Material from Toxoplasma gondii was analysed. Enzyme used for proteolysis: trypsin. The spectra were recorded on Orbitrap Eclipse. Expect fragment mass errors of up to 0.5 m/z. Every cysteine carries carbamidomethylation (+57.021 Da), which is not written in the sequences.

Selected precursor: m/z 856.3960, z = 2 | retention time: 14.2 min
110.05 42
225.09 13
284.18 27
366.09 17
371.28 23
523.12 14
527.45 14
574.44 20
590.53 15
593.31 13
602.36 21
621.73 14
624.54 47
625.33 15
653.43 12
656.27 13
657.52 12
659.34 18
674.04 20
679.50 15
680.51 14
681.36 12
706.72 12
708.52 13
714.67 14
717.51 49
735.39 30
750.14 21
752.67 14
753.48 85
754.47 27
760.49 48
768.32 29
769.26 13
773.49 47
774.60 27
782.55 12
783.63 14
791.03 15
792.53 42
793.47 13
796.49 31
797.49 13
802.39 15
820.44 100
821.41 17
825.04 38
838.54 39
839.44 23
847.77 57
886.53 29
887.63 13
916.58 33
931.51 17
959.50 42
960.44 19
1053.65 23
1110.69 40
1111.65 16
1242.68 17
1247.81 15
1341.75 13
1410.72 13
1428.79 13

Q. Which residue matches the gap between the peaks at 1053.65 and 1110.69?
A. The difference is 57.04, which corresponds to glycine (G), residue mass 57.02.

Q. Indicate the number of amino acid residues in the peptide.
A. Residue count: 15.

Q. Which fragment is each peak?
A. y_2 +HK = 284.18, y_3 +S = 371.28, y_7 = 753.48, y_8 +Y = 916.58, y_9 +H = 1053.65, y_9++ = 527.45, y_10 +G = 1110.69, y_11 +H = 1247.81, y_11++ = 624.54, y_12++ +V = 674.04, y_13++ +S = 717.51, b_3 +YDS = 366.09, b_5 +VH = 602.36, b_6 +G = 659.34, b_7 +H = 796.49, b_8 +Y = 959.50, b_11 +PGE = 1242.68, b_12 +V = 1341.75, b_13 +S = 1428.79, b_14++ +H = 783.63, b_13-H2O = 1410.72, a_5 = 574.44, a_8 = 931.51, p-H2O++ = 847.77, immonium H = 110.05, y_7 isotope = 754.47, b_7 isotope = 797.49, b_8 isotope = 960.44, y_10 isotope = 1111.65

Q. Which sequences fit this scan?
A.
#1 YDSVHGHYPGEVSHK | almost certain, 99%